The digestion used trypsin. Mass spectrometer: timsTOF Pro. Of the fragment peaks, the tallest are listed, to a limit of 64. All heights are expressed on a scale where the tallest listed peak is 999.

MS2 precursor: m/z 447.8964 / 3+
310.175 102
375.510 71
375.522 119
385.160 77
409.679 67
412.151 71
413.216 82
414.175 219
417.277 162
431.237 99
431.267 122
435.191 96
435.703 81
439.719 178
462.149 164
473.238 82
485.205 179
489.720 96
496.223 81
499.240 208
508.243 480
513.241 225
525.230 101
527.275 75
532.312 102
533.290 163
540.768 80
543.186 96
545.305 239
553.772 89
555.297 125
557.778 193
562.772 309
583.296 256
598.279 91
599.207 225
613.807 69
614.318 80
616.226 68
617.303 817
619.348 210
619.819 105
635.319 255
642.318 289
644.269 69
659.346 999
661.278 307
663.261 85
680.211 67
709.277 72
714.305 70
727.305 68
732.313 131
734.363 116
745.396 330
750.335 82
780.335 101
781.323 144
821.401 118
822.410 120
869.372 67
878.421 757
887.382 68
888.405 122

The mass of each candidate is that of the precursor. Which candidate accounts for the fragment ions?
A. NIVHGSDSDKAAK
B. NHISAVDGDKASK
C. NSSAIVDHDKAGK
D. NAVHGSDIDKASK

The answer is A, NIVHGSDSDKAAK. Matching b and y ions: 13 for A, 2 for B, 3 for C and 2 for D.

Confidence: 99%
Fragment annotation: 310.175 -> y6^2+, 417.277 -> y4, 439.719 -> y9^2+, 499.240 -> y10-H2O^2+, 508.243 -> y10^2+, 532.312 -> y5, 553.772 -> b11-H2O^2+, 557.778 -> y11^2+, 562.772 -> b11^2+, 598.279 -> b12^2+, 614.318 -> y12^2+, 619.348 -> y6, 734.363 -> y7, 821.401 -> y8, 822.410 -> y8 M+1, 878.421 -> y9